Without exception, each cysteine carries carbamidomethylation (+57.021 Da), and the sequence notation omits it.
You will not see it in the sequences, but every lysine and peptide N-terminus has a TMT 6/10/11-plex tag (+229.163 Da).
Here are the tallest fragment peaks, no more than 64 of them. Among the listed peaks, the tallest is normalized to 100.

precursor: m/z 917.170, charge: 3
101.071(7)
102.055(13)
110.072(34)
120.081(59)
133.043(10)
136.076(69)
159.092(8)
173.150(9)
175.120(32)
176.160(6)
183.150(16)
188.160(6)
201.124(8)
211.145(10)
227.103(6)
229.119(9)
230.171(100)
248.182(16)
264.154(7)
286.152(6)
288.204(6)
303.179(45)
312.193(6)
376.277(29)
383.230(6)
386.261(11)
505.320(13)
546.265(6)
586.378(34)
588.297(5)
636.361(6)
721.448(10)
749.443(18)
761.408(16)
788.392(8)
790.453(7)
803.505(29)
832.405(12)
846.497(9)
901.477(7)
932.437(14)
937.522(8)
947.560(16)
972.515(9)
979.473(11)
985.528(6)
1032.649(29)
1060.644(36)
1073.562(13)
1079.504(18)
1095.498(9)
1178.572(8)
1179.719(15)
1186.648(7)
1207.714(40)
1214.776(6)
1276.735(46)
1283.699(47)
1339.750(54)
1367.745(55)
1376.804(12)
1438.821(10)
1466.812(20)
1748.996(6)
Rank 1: TKDSGLFCVPLTALLEQDQR
Assignment confidence: secure, 99%
Molecular formula: C115[13C]8H203N29[15N]2O37S; Calculated monoisotopic mass: 2748.4886 Da; Bond coverage: 14 of 19; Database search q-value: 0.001; From protein: Rho GTPase-activating protein 18 (ARHGAP18, Q8N392); Measured neutral mass: 2748.488 Da; Order taken from the database: T1-D3, S4-G5, L15-E16, Q17-D18
Fragment ions: 101.071 [Imm-Q] | 102.055 [Imm-E] | 120.081 [Imm-F] | 133.043 [Imm-C(cam)] | 175.120 [y1] | 230.171 [whole tag] | 286.152 [y2-NH3] | 303.179 [y2] | 312.193 [PLT internal] | 383.230 [PLTA internal] | 546.265 [y4] | 788.392 [y6] | 803.505 [b3] | 901.477 [y7] | 947.560 [b5] | 972.515 [y8] | 1032.649 [a6] | 1060.644 [b6] | 1073.562 [y9] | 1179.719 [a7] | 1186.648 [y10] | 1207.714 [b7] | 1283.699 [y11] | 1339.750 [a8] | 1367.745 [b8] | 1438.821 [a9] | 1466.812 [b9]

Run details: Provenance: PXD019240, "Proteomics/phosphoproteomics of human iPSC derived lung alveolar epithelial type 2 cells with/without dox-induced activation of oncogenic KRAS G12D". Sample origin: Homo sapiens. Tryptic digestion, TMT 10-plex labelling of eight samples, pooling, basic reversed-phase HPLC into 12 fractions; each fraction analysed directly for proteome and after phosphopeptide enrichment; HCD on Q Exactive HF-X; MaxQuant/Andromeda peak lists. Experimental condition: strain: iPSC line with NKX2-1 GFP and SFTPC tdTomato reporters; material: iPSC-derived alveolar epithelial type 2 cells; genotype: doxycycline-inducible KRAS G12D in AAVS1; extract: whole proteome; tmt mix: doxycycline vs vehicle. The protease used was trypsin. Mass spectrometer used: Q Exactive HF-X. The peak lists were processed by MaxQuant, which moves fragments of known charge to their 1+ m/z.